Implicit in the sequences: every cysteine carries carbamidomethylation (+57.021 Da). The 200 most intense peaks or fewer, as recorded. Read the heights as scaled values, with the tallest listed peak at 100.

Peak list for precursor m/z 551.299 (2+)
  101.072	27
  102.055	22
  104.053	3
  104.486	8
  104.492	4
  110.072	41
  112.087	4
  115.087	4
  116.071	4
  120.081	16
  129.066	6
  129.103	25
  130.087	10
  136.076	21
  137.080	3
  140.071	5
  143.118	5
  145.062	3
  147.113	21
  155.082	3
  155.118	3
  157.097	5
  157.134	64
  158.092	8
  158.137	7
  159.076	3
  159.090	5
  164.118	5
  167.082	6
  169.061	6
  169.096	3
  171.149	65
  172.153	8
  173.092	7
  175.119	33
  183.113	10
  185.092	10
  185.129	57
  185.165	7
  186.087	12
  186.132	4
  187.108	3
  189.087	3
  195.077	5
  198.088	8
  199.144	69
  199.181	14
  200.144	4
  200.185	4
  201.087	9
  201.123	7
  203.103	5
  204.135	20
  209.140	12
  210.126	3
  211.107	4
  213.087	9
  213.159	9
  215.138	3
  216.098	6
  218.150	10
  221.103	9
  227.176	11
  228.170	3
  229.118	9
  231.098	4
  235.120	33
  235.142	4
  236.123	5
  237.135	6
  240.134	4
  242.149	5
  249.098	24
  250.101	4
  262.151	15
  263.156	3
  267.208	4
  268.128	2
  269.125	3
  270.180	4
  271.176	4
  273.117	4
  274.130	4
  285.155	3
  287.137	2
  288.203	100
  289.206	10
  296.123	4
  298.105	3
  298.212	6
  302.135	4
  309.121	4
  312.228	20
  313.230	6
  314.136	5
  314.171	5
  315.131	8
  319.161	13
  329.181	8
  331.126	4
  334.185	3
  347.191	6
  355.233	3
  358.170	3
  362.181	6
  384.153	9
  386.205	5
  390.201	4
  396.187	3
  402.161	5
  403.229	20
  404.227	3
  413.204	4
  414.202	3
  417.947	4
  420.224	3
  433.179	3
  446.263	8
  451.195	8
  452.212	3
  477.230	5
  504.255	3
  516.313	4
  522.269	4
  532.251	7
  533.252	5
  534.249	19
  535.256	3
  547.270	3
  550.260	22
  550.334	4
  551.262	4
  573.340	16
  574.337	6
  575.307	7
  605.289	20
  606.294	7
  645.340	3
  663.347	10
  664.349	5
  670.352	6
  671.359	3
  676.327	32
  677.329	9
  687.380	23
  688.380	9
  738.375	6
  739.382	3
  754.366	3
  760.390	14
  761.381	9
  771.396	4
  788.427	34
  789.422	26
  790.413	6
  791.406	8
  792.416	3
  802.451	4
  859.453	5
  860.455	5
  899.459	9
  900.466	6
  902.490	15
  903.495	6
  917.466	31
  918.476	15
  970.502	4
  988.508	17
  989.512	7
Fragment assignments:
102.055 imm. E
112.087 imm. R-NH3
157.134 a2
158.092 y1-NH3
158.137 a2 13C
175.119 y1
185.129 b2
186.132 b2 13C
271.176 y2-NH3
273.117 internal TNG
285.155 internal NGI
288.203 y2
289.206 y2 13C
302.135 internal AET
314.171 b3
386.205 y3-NH3
402.161 internal ETNG
403.229 y3
516.313 y4
573.340 y5
670.352 y6-NH3
671.359 y6-NH3 13C
687.380 y6
688.380 y6 13C
771.396 y7-NH3
788.427 y7
899.459 y8-H2O
900.466 y8-H2O 13C
917.466 y8
918.476 y8 13C
970.502 y9-H2O
988.508 y9
989.512 y9 13C
Interpretation: LAETNGIDLR
How sure: near certain, 99%
Formula: C46H80N14O17; Monoisotopic mass: 1100.5826 Da; Intensity explained: 32%; Backbone bonds with an ion: 9 of 9; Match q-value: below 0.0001; Source protein: Translation initiation factor IF-2 (infB, Q7WHG2); Location: 865-874; Organism: Bordetella bronchiseptica; Stretches of unproven order: none

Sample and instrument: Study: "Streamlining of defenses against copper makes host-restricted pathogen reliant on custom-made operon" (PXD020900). The sample is from Bordetella bronchiseptica. The sample: material: cells; medium: Stainer-Scholte medium. enzyme=trypsin. The measurements were made on Q Exactive.